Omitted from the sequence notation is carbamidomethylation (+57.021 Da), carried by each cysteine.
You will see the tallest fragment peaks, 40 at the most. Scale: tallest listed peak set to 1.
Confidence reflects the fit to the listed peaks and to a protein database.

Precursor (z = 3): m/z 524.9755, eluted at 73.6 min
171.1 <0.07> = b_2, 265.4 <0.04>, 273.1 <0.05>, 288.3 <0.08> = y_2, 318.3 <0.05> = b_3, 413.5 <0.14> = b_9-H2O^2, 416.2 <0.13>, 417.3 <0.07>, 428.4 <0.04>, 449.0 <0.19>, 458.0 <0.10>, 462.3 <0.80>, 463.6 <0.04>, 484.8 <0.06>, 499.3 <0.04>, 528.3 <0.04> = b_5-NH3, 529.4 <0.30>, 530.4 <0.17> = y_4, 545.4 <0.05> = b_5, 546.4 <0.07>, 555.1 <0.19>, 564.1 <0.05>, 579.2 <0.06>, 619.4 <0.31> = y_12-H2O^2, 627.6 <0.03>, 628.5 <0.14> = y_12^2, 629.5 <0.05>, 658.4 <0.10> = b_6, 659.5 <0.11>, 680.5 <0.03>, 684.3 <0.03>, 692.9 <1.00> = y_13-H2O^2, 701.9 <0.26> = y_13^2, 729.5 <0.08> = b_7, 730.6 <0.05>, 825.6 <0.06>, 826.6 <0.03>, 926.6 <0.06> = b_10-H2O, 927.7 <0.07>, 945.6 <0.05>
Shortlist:
#1 GLFQVLAGGTVLQ[Deamidated]LR - uncertain, 50%
#2 GLFQ[Deamidated]VLAGGTVLQLR - outside chance, 30%
#3 none of these - outside chance, 20%
The fragments leave the site open.
Source protein: Complement C1q subcomponent subunit A (C1qa, P98086)
Species: Mus musculus
Observed mass: 1571.905 Da

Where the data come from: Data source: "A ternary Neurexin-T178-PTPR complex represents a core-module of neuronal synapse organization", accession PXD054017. The study's record names Mus musculus and Rattus norvegicus. The enzyme used for digestion was trypsin. Fragment m/z values are accurate only to about 0.5.